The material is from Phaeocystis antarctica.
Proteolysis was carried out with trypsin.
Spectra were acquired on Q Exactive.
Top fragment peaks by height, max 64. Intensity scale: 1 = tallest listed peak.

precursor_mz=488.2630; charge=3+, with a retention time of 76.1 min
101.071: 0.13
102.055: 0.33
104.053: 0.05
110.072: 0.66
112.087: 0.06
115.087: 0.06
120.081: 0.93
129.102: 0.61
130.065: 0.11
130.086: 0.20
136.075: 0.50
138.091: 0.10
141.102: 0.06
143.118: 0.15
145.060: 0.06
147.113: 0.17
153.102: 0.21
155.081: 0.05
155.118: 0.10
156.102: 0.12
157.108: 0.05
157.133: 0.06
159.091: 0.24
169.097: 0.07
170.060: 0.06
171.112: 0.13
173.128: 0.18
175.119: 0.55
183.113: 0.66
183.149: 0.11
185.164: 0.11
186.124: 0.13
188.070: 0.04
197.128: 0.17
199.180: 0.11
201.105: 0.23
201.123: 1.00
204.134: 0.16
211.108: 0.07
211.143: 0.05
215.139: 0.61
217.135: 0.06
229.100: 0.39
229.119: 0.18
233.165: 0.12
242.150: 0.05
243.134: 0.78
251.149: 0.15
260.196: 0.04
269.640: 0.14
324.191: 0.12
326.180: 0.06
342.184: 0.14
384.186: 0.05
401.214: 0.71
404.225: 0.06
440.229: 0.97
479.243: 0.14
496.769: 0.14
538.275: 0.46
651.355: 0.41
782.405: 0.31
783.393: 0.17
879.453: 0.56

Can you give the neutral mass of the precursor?
By the relation M = (m/z − 1.00728) × 3, M is 1461.767 Da.

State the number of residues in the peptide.
12 residues.

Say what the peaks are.
- 175.119: y1 +R
- 401.214: y3 +PE
- 538.275: y4 +H
- 269.640: y4++
- 651.355: y5 +L
- 326.180: y5++
- 782.405: y6 +M
- 879.453: y7 +P
- 440.229: y7++
- 496.769: y8++ +L
- 229.119: b2 +EV
- 157.108: y1-H2O
- 384.186: y3-NH3
- 211.108: b2-H2O
- 324.191: b3-H2O
- 102.055: a1
- 201.123: a2
- 183.149: LP-CO internal
- 201.105: PM-CO internal
- 211.143: LP internal
- 215.139: LE-CO internal
- 229.100: PM internal
- 243.134: LE internal
- 251.149: LH internal
- 342.184: LPM internal
- 479.243: PMLH internal
- 104.053: immonium M
- 110.072: immonium H
- 112.087: immonium R-NH3

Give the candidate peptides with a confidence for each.
EVLELPMLHPER [99%]